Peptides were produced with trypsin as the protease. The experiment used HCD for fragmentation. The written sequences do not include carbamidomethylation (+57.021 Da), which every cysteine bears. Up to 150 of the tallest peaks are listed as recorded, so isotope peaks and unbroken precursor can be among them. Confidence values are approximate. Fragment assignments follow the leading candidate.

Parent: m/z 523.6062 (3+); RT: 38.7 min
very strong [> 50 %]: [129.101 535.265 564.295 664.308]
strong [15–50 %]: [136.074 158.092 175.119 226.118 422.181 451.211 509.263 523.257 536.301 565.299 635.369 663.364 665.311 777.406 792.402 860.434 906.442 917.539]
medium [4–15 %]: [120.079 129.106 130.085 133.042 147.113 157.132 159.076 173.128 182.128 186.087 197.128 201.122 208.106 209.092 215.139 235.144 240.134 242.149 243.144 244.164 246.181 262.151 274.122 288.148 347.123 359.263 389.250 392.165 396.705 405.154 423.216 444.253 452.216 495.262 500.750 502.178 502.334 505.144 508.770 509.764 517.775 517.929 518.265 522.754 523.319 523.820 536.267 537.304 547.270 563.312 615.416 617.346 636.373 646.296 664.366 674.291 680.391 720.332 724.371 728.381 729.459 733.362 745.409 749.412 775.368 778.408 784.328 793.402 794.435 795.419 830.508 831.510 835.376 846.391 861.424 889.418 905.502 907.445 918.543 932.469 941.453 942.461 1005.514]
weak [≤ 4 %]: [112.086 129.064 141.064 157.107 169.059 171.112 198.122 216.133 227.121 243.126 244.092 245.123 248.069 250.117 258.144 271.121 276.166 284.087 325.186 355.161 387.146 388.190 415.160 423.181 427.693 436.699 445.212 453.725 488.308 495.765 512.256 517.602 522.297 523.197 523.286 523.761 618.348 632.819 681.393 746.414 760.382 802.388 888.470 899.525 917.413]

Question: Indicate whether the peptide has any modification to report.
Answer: Nope.

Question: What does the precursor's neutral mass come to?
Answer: Using (m/z − 1.00728) × 3, the mass is 1567.797 Da.

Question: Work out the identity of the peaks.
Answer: y1 at 175.12, y2 at 262.15, y3 at 422.18, y4 at 535.27, y5 at 664.31, y6 at 792.40, y6++ at 396.71, y7 at 906.44, y7++ at 453.73, y8 at 1005.51, b2 at 288.15, b3 at 451.21, b4 at 564.30, b5 at 663.36, b6 at 777.41, b7 at 905.50, b8++ at 517.78, y1-H2O at 157.11, y1-NH3 at 158.09, y2-NH3 at 245.12, y3-NH3 at 405.15, y5-H2O at 646.30, y6-NH3 at 775.37, y6-NH3++ at 388.19, y7-NH3 at 889.42, y7-NH3++ at 445.21, y10-NH3++ at 632.82, b2-NH3 at 271.12, b4-NH3 at 547.27, b6-NH3 at 760.38, b7-NH3 at 888.47, b7-H2O++ at 444.25, b8-H2O++ at 508.77, b8-NH3++ at 509.26, a3 at 423.22, a4 at 536.30, a5 at 635.37, a6 at 749.41, parent-H2O+++ at 517.60, parent-NH3+++ at 517.93, internal-KE-H2O at 240.13, internal-NK at 243.14, internal-CS at 248.07, internal-KE at 258.14, internal-IC at 274.12, R-NH3 immonium at 112.09, C(cam) immonium at 133.04, Y immonium at 136.07, y3 iso1 at 423.18, b3 iso1 at 452.22, b8-NH3++ iso1 at 509.76, parent-NH3+++ iso1 at 518.27, y4 iso1 at 536.27, a4 iso1 at 537.30, b4 iso1 at 565.30, a5 iso1 at 636.37, b5 iso1 at 664.37, y5 iso1 at 665.31, b6 iso1 at 778.41, y6 iso1 at 793.40, y7 iso1 at 907.45

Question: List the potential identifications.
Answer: RMYIVNKEICSR
Match confidence: firm, 99%
Other possibilities: n/a

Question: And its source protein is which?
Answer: Microfibrillar-associated protein 5 (MFAP5, Q13361), residues 115 to 126.

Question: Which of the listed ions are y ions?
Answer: y1, y2, y3, y4, y5, y6, y7 and y8.

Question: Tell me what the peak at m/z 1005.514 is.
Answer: Assignment for m/z 1005.514: y8, i.e. the last 8 residues (VNKEICSR), charge 1+.

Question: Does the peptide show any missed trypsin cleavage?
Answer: Cleavage was missed after R1 and K7, for a total of 2.